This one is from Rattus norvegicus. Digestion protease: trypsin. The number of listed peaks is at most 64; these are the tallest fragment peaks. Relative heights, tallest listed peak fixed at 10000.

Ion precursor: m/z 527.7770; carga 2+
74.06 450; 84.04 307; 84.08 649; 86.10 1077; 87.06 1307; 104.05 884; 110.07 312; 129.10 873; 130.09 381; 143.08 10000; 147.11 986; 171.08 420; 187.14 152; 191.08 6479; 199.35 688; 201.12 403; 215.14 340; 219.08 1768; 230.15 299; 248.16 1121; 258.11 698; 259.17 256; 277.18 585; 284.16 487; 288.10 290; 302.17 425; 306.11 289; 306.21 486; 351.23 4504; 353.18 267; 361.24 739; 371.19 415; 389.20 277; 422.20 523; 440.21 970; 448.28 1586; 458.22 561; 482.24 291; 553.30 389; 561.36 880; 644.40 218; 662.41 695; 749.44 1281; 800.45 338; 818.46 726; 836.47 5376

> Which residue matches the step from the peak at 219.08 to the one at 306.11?
It works out to 87.03, which fits serine (S) (residue mass 87.03).

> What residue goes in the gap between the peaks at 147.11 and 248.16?
The residue matching the gap of 101.05 is threonine (T), residue mass 101.05.

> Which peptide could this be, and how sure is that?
{"SMSSTLSLTK": "99%"}

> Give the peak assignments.
a2+ 191.08, y8+ 836.47, b2+ 219.08, y4+ 448.28, y7+ 749.44, y2+ 248.16, imm(L/I) 86.10, y1+ 147.11, imm(M) 104.05, y5+ 561.36, y1-H2O+ 129.10, y3+ 361.24, y8-H2O+ 818.46, y6+ 662.41, imm(K-NH3) 84.08, int(STL-H2O) 284.16, imm(T) 74.06, int(STL) 302.17, int(LS) 201.12, y1-NH3+ 130.09, int(TL) 215.14, y2-H2O+ 230.15, b3-H2O+ 288.10, b3+ 306.11, int(SSTL) 389.20, y6-H2O+ 644.40, int(TL-CO) 187.14

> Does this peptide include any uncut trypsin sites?
None were missed.

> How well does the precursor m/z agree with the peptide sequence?
Computed m/z 527.7761, giving +1.7 ppm error.

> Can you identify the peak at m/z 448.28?
That's y4+ at m/z 448.28, in other words the last 4 residues (SLTK), charge 1+.

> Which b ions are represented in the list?
b2 and b3.